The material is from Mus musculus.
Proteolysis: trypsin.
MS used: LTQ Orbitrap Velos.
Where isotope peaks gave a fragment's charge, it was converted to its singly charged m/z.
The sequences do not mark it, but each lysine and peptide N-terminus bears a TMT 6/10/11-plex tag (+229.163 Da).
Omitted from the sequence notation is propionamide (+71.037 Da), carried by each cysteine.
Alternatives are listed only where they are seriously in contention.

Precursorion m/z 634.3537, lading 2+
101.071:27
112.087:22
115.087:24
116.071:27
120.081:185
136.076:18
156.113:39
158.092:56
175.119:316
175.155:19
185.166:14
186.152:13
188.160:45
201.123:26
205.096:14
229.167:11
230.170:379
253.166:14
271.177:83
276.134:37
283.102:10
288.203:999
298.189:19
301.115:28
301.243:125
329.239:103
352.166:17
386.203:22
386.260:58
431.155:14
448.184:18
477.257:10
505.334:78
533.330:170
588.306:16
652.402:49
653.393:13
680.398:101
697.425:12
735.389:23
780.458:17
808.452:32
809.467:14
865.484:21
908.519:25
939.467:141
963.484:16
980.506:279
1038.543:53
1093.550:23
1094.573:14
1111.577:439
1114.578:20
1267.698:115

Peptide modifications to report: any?
No reportable modification.

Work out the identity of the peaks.
ion	m/z
y1 +R	175.119
y2 +I	288.203
y5 +QGD	588.306
y8 +GFF	939.467
b1 +V	329.239
b2 +G	386.260
b3 +F	533.330
b4 +F	680.398
b5 +Q	808.452
b6 +G	865.484
b7 +D	980.506
y1-NH3	158.092
y2-NH3	271.177
y3-NH3	386.203
b7-NH3	963.484
a1	301.243
a3	505.334
a4	652.402
a5	780.458
precursor	1267.698
GF internal	205.096
FQ internal	276.134
QGD internal	301.115
GFF internal	352.166
FQGD internal	448.184
Imm-Q	101.071
Imm-R-NH3	112.087
Imm-F	120.081
whole tag	230.170

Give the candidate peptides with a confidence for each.
VGFFQGDIR
ID confidence: 99%

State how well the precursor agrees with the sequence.
The mass error is +0.4 ppm, as the calculated m/z is 634.3535.

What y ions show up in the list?
y1, y2, y5 and y8.

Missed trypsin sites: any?
Count: 0.